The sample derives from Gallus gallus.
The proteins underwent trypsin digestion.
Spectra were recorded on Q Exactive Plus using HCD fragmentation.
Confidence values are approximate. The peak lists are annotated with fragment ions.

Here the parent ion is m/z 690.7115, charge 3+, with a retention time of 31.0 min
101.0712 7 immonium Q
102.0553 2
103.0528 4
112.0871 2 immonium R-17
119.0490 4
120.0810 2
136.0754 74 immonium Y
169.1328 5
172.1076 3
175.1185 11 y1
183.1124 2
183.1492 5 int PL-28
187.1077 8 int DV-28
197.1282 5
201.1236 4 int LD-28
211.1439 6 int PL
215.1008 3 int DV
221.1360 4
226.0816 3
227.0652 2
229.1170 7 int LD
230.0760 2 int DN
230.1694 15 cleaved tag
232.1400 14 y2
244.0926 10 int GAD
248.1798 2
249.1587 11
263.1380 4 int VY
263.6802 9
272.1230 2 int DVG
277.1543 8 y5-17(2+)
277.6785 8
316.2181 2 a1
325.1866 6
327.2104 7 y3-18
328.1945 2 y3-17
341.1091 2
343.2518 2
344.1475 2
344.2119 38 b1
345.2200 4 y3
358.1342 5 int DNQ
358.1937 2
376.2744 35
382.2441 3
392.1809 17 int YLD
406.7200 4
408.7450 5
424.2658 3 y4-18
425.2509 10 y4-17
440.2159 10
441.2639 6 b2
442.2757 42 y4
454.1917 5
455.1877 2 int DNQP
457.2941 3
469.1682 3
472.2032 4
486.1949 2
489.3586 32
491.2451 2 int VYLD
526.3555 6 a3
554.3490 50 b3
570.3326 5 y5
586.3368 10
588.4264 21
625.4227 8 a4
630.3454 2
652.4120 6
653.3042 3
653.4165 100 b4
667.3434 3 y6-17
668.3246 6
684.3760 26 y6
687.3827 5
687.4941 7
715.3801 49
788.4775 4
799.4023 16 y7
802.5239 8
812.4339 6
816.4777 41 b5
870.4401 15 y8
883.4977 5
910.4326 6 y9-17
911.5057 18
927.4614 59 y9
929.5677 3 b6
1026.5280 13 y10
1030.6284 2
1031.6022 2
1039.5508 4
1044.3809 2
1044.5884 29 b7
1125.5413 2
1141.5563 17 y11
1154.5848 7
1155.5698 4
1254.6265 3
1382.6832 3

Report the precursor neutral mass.
2069.113 Da [(m/z − 1.00728) × 3].

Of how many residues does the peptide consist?
A total of 17 residues.

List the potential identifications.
{"(tmt)-NPLVYLDVGADNQPLGR": "secure"}

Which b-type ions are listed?
b1, b2, b3, b4, b5, b6 and b7.

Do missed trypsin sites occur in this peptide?
No site was missed.

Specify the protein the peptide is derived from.
Peptidyl-prolyl cis-trans isomerase (RCJMB04_1o7, Q5ZMJ0), residues 42 to 58; it is shared, with other genes numbering 1.

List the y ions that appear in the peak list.
y1, y2, y3, y4, y5, y6, y7, y8, y9, y10 and y11.